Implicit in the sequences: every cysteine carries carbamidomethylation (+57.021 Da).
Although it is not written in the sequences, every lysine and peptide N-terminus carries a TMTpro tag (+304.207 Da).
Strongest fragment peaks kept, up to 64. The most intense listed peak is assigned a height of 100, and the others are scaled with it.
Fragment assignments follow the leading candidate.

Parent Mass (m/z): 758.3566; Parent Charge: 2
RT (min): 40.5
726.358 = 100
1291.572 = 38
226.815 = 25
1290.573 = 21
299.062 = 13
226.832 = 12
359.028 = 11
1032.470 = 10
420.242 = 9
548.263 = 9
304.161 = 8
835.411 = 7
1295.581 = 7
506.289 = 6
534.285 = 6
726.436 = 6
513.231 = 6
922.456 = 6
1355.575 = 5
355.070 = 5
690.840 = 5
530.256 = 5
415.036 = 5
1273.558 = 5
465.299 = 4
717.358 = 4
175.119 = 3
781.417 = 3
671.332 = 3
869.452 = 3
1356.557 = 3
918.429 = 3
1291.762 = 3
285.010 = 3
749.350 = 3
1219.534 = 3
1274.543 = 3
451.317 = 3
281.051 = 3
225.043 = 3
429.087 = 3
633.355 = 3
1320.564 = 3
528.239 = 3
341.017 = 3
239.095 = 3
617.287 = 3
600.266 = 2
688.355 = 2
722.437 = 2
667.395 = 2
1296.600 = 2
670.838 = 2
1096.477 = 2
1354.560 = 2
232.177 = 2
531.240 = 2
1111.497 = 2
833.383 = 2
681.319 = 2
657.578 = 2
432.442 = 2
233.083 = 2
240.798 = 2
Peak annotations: y1 at 175.12 | y2 at 304.16 | y4 at 530.26 | y5 at 617.29 | y9 at 1096.48 | b1 at 420.24 | b2 at 534.29 | b3 at 681.32 | y4-NH3 at 513.23 | y5-NH3 at 600.27 | y8-CH4SO at 918.43 | y9-CH4SO at 1032.47 | b4-CH4SO at 688.36 | b6-CH4SO at 922.46 | a2 at 506.29 | precursor-CH4SO^2 at 726.36 | precursor-H2O^2 at 749.35
Top candidate: DNM[Oxidation]AFSPEER (0.90)
PTMs: oxidation on M3; Chemical formula: C57[13C]7H99N15[15N]2O23S; Error: -0.6 ppm; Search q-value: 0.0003; Stretches of unproven order: A4-F5, P7-E8

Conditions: Peptides were produced with trypsin as the protease. Analysis was carried out on Orbitrap Fusion Lumos.